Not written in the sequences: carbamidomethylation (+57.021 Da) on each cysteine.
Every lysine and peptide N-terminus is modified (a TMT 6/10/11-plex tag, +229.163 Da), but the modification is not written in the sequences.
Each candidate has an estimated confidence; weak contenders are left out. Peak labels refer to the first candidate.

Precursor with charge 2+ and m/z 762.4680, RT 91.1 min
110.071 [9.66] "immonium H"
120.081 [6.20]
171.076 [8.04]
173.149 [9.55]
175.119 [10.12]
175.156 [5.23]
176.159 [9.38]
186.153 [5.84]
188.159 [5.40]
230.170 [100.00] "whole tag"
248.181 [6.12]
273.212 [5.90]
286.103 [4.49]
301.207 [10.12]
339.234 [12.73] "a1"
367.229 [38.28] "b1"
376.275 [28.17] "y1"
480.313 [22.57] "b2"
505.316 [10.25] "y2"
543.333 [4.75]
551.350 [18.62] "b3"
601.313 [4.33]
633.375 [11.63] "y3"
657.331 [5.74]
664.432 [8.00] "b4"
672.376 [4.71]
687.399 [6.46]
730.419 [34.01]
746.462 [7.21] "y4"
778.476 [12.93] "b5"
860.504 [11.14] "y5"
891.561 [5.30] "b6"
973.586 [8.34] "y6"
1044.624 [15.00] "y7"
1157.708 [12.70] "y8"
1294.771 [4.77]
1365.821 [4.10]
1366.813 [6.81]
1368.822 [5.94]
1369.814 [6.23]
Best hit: HLALNLQEK
Chance of being right: 99%
Molecular formula: C63[13C]8H120N16[15N]2O18
Precursor mass error: -1.5 ppm
Explained intensity: 66%
Cleavages seen: 8 of 8
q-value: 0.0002
Protein: Structural maintenance of chromosomes protein 1A (Smc1a, Q9CU62)
Protein positions: 726-734
Observed mass: 1522.921 Da

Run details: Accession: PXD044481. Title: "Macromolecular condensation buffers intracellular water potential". Sample: Mus musculus. The peptides come from proteins digested with trypsin. The mass spectrometer used was Q Exactive, with HCD as the fragmentation method.